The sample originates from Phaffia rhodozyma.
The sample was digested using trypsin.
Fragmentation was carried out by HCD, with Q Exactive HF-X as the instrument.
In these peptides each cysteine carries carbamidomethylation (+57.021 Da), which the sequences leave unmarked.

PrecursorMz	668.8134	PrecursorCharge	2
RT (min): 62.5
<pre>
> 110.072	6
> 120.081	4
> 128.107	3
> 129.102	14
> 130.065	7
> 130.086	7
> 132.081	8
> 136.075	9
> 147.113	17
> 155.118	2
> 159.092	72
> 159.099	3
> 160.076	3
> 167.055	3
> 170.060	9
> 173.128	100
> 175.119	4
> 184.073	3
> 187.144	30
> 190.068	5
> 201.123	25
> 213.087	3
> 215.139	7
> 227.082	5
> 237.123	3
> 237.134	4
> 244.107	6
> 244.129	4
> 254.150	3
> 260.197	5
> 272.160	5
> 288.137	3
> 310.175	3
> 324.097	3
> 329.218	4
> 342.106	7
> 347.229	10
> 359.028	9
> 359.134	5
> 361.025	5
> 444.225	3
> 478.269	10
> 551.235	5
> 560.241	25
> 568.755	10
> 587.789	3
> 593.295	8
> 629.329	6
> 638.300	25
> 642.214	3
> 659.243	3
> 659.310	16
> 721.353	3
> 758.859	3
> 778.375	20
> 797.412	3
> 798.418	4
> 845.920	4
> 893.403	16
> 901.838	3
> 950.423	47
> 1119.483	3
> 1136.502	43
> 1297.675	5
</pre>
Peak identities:
ion	m/z
y1 +K	147.113
y2 +I	260.197
y3 +S	347.229
y4 +M	478.269
y5 +D	593.295
y6 +Q	721.353
y7 +G	778.375
y8 +D	893.403
y9 +G	950.423
y10 +W	1136.502
y10(2+)	568.755
b2 +TV	201.123
b4 +WG	444.225
y1-H2O	129.102
y1-NH3	130.086
y3-H2O	329.218
y10-NH3	1119.483
y10-NH3(2+)	560.241
a2	173.128
internal WG	244.107
internal WGD	359.134
immonium W	159.092
First choice: TVWGDGQDMSIK
Assignment confidence: very strong, 99%
PTMs: none
Error: -0.5 ppm
Intensity explained: 65%
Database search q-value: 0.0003
Protein: Ribosomal protein S5 (A0A0F7SIV2)
Position in protein: 199-210